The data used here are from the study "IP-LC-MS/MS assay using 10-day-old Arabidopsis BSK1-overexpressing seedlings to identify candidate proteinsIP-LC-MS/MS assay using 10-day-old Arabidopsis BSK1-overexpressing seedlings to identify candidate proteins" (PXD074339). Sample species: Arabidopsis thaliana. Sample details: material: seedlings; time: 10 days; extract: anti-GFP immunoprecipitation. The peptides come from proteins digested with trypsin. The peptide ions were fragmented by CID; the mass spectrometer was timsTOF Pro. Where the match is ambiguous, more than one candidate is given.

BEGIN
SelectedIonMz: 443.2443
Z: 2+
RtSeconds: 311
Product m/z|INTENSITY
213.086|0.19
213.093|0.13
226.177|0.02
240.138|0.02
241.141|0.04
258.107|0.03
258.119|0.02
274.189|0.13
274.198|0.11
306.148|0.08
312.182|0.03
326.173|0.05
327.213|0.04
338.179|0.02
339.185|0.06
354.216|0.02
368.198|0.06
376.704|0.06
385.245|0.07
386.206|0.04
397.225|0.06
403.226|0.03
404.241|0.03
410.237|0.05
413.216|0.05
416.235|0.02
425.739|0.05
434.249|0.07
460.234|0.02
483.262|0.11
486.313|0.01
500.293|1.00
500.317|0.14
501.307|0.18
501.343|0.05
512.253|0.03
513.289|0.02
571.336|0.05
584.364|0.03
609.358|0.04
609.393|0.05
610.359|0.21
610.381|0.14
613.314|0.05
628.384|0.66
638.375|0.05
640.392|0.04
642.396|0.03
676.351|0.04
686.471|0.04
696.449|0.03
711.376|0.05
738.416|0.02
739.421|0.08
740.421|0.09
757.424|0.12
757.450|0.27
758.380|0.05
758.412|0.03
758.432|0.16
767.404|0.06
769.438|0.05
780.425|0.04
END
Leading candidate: [Carbamidomethyl]-AEKPEVR (confidence 0.75)
Precursor neutral mass: 884.474 Da
Peak identities: 258.107 -> b2, 274.189 -> y2, 326.173 -> internal-PEV, 368.198 -> b3-H2O, 386.206 -> b3, 403.226 -> y3, 434.249 -> precursor-H2O 2+, 483.262 -> b4, 500.293 -> y4, 610.359 -> y5-H2O, 628.384 -> y5, 711.376 -> b6, 739.421 -> y6-H2O, 757.424 -> y6